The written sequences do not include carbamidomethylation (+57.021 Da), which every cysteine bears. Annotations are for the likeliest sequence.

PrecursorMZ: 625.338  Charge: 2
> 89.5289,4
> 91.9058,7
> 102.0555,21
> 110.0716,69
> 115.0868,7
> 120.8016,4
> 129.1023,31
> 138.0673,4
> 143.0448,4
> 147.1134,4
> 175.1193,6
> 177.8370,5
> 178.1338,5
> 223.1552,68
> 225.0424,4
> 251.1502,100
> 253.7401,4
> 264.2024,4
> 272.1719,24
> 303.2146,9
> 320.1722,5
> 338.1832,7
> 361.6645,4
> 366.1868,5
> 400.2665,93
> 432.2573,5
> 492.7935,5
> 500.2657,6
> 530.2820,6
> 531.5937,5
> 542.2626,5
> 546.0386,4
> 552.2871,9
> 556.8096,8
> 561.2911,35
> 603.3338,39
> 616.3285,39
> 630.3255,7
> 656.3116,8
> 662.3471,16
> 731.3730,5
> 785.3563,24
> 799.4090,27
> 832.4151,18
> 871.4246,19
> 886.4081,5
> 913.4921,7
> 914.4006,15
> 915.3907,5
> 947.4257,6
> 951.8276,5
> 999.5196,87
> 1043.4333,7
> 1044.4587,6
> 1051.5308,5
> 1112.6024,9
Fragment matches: 147.1134 = y1 +K | 303.2146 = y2 +R | 432.2573 = y3 +E | 662.3471 = y5 +TE | 799.4090 = y6 +H | 999.5196 = y8 +SL | 500.2657 = y8++ | 1112.6024 = y9 +L | 556.8096 = y9++ | 251.1502 = b2 +HL | 338.1832 = b3 +S | 552.2871 = b9++ | 129.1023 = y1-H2O | 320.1722 = b3-H2O | 223.1552 = a2 | 616.3285 = precursor-H2O++ | 102.0555 = imm(E) | 110.0716 = imm(H)
Peptide matches:
#1 HLSLHTEERK (firm)
Elemental formula: C53H88N18O17
Share of listed intensity explained: 55%
Bonds covered: 8 of 9
Protein match: Zinc finger protein 827 (ZNF827, Q17R98)
Organism: Homo sapiens
Order not shown by the fragments: T6-E7

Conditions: Sampled organism(s): Homo sapiens. Recorded for this sample: strain: U2OS; treatment: hydroxyurea; time: 2 h; extract: His10-SUMO-2 conjugate purification (denaturing). Digested with trypsin. Fragmentation method: HCD.